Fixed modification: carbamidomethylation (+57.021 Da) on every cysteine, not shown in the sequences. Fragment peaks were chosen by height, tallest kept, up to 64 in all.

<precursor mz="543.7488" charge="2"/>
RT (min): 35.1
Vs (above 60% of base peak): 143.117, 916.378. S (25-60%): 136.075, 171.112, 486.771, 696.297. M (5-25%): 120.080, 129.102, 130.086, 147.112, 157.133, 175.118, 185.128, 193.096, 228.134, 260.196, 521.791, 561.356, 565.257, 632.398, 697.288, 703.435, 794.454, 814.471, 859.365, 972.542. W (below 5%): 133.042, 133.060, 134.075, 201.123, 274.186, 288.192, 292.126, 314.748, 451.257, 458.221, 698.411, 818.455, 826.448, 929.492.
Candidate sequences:
1. AVGYMCMVR, very strong, 99%
Modifications: only the fixed ones; Formula: C45H75N13O12S3; Theoretical neutral mass: 1085.4820 Da; Cleavages seen: 6 of 8; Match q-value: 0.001; Protein match: Putative aminopeptidase W07G4.4 (lap-2, Q27245); Organism: Caenorhabditis elegans; Order not shown by the fragments: A1-V2, C6-M7
Annotation: immonium C(cam) 133.04; immonium Y 136.08; a2+ 143.12; b2+ 171.11; y1+ 175.12; b3+ 228.13; y2+ 274.19; y4+ 565.26; y5+ 696.30; y6+ 859.37; y7+ 916.38

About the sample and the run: The biological material was derived from Caenorhabditis elegans. The sample: material: embryos; treatment: heat stress (26 °C); extract: GFP-Trap immunoprecipitation. Cleavage enzyme: trypsin. Fragmentation by HCD; spectra measured on Orbitrap Exploris 480.